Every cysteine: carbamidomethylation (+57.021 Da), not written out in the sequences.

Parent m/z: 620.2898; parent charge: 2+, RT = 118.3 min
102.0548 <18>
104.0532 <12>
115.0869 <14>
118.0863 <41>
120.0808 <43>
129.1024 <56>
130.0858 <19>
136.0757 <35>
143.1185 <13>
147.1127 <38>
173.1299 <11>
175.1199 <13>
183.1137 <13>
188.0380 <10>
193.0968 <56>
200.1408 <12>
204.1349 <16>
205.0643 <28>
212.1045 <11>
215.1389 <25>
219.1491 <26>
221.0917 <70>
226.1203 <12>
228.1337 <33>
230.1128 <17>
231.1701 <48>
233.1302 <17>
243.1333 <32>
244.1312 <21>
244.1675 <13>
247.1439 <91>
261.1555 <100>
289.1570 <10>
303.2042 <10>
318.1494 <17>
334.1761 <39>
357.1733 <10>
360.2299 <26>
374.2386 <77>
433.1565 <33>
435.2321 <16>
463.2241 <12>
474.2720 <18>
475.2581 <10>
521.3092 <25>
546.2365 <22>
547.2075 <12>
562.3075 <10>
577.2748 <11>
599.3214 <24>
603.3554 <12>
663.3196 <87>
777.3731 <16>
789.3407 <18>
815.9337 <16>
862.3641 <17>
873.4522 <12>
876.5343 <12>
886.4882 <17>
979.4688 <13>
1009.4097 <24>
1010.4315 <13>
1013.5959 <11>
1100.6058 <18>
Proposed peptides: {"GYIENPMGM(ox)LV": 0.85, "GYIENPM(ox)GMLV": 0.10}
Formula: C54H86N12O17S2
Calculated mass: 1238.5675 Da
Mass error: -2.0 ppm
Bond coverage: 7 of 10
Neutral mass: 1238.565 Da
Fragment matches (top candidate): 102.05 = immonium E; 104.05 = immonium M; 118.09 = y1; 136.08 = immonium Y; 193.10 = a2; 221.09 = b2; 231.17 = y2; 318.15 = int GM(ox)L; 334.18 = b3; 433.16 = int PMGM(ox); 435.23 = y4; 463.22 = b4; 599.32 = y6-CH4SO; 663.32 = y6; 1009.41 = b9

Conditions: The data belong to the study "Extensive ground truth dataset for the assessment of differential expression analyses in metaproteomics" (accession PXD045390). Protein digestion was performed with trypsin. Fragmentation was carried out by HCD, with Orbitrap Exploris 480 as the instrument.